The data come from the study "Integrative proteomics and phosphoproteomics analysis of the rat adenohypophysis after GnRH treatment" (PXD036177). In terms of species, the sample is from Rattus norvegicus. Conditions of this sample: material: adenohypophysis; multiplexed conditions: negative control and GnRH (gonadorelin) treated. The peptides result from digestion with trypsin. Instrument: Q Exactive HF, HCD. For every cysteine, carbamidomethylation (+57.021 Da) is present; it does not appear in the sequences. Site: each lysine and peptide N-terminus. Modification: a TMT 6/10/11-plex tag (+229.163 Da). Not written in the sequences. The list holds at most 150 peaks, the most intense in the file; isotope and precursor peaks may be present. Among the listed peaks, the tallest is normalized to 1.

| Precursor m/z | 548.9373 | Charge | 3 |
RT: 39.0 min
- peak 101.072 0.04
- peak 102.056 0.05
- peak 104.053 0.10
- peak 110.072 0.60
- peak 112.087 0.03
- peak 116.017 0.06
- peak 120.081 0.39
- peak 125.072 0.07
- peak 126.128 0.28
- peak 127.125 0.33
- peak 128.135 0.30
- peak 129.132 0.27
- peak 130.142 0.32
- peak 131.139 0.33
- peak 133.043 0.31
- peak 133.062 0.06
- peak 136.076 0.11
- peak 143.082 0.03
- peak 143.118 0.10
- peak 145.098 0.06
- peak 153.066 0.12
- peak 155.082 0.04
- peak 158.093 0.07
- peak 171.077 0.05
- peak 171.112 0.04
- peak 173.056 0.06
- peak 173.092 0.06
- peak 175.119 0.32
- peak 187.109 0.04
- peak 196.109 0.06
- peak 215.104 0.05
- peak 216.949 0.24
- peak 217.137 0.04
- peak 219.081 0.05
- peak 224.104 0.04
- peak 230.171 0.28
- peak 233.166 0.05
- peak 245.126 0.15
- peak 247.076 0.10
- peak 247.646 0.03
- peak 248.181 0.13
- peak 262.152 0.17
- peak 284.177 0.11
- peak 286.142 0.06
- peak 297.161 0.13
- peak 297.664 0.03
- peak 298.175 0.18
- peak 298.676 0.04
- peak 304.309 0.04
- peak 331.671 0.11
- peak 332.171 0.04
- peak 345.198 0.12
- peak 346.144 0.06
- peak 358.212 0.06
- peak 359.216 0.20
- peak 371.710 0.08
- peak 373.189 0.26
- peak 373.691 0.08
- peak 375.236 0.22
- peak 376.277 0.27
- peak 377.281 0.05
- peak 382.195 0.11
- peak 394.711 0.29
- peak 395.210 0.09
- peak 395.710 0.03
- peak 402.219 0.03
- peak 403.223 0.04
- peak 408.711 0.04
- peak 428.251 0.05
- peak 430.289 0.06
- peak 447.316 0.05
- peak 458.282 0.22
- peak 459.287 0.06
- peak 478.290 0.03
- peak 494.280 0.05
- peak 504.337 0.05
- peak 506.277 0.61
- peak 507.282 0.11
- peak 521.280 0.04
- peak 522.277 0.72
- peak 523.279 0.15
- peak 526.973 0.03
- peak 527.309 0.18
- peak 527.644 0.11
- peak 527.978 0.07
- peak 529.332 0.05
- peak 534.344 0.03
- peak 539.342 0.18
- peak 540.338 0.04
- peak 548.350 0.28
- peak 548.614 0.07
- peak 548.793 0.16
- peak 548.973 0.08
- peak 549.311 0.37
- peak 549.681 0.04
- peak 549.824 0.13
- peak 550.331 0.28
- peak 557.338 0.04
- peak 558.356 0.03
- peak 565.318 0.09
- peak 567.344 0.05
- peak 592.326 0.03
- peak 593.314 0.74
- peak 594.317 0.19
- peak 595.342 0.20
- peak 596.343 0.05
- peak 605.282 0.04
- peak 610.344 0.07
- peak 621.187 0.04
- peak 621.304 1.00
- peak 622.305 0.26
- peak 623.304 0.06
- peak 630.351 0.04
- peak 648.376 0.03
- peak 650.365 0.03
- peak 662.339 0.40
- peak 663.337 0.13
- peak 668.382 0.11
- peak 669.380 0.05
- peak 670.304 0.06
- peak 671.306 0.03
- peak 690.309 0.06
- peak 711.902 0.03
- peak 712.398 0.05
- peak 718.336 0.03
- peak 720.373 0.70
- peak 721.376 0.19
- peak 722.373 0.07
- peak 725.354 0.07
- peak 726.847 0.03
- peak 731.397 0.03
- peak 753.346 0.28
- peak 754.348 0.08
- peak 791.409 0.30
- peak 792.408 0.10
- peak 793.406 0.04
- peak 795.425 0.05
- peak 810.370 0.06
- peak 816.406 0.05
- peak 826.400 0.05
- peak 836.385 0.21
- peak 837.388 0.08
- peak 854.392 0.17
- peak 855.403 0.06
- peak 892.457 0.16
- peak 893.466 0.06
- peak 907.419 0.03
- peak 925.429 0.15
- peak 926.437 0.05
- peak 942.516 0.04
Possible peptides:
- EYACTAVDMISR (99%)
Precursor mass error: +3.1 ppm
Share of listed intensity explained: 56%
Backbone bonds with an ion: 11 of 11
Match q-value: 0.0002
Protein: Glycerol-3-phosphate dehydrogenase, mitochondrial (Gpd2, P35571)
Position in protein: 543-554
Species: Rattus norvegicus
Order not fixed by the main ion series: none
Peak labels:
175.119 → y1
262.152 → y2
375.236 → y3
506.277 → y4
621.304 → y5
720.373 → y6
791.409 → y7
892.457 → y8
359.216 → b1
522.277 → b2
593.314 → b3
753.346 → b4
854.392 → b5
925.429 → b6
158.093 → y1-NH3
245.126 → y2-NH3
358.212 → y3-NH3
836.385 → b5-H2O
907.419 → b6-H2O
494.280 → a2
565.318 → a3
725.354 → a4
826.400 → a5
143.118 → int. AV-CO
145.098 → int. TA-CO
155.082 → int. TA-H2O
171.112 → int. AV
173.092 → int. TA
187.109 → int. VD-CO
215.104 → int. VD
219.081 → int. DM-CO
247.076 → int. DM
286.142 → int. AVD
346.144 → int. VDM
102.056 → imm(E)
104.053 → imm(M)
112.087 → imm(R-NH3)
133.043 → imm(C(cam))
136.076 → imm(Y)
230.171 → tag ion
126.128 → reporter ion
127.125 → reporter ion
128.135 → reporter ion
129.132 → reporter ion
130.142 → reporter ion
131.139 → reporter ion
507.282 → y4 iso1
523.279 → b2 iso1
594.317 → b3 iso1
622.305 → y5 iso1
623.304 → y5 iso2
721.376 → y6 iso1
722.373 → y6 iso2
754.348 → b4 iso1
792.408 → y7 iso1
793.406 → y7 iso2
837.388 → b5-H2O iso1
855.403 → b5 iso1
893.466 → y8 iso1
926.437 → b6 iso1